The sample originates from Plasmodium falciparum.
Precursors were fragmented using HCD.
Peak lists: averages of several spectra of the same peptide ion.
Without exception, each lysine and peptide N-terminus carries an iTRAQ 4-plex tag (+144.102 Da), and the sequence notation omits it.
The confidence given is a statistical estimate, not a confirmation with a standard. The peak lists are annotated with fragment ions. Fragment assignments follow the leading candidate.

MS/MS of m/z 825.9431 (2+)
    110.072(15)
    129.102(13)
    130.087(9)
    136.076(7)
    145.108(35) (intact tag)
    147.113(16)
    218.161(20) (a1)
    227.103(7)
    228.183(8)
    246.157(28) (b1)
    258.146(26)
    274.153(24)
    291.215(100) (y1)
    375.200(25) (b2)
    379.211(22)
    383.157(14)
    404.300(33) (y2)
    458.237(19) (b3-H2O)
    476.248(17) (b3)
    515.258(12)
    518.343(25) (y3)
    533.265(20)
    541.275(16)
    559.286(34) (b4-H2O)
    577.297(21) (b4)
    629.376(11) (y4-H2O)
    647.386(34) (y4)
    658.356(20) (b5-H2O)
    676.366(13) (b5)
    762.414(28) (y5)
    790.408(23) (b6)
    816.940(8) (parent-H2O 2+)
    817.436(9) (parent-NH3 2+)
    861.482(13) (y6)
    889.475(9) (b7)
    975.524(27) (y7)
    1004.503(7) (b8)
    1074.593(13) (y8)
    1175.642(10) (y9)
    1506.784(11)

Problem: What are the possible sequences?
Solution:
1. TETTVNVDENIK [99%]

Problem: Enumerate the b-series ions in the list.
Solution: b1, b2, b3, b4, b5, b6, b7 and b8.

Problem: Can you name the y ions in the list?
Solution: y1, y2, y3, y4, y5, y6, y7, y8 and y9.